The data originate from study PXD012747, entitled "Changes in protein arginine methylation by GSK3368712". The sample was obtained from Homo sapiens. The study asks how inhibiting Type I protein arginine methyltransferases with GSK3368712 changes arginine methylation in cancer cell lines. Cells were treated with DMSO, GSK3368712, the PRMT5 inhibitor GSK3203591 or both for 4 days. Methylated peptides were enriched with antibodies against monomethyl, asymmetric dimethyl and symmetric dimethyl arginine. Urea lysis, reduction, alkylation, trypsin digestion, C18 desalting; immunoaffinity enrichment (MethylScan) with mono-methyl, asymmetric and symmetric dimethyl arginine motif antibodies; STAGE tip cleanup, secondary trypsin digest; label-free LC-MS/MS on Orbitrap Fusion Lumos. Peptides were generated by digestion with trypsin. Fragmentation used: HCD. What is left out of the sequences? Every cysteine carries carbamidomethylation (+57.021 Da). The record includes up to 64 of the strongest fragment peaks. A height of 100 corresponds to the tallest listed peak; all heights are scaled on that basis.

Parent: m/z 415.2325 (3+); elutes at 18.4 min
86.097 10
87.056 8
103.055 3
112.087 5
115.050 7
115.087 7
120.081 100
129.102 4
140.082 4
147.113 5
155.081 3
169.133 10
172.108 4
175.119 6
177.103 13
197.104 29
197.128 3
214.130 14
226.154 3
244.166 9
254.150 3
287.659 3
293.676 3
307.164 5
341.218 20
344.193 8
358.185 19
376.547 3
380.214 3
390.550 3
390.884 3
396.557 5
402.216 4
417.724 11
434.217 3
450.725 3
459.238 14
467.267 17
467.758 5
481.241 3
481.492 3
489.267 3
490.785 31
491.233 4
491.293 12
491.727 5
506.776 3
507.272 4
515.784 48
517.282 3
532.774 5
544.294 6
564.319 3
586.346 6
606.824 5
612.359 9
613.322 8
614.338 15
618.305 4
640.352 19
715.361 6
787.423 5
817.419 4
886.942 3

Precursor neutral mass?
The calculation (m/z − 1.00728) × 3 returns 1242.676 Da.

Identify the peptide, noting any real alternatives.
* GRPVGFPMR(me)GR, 0.98

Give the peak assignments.
120.081: F immonium
515.784: y9(2+)
197.104: b2-17
467.267: b5
614.338: b6
214.130: b2
417.724: y7(2+)
169.133: PV-28 internal
344.193: y9(3+)
613.322: y5-17
175.119: y1
586.346: a6
307.164: y5-17(2+)
112.087: R-17 immonium
507.272: y9-17(2+)
817.419: y7-17
197.128: PV internal
506.776: b9(2+)
254.150: PVG internal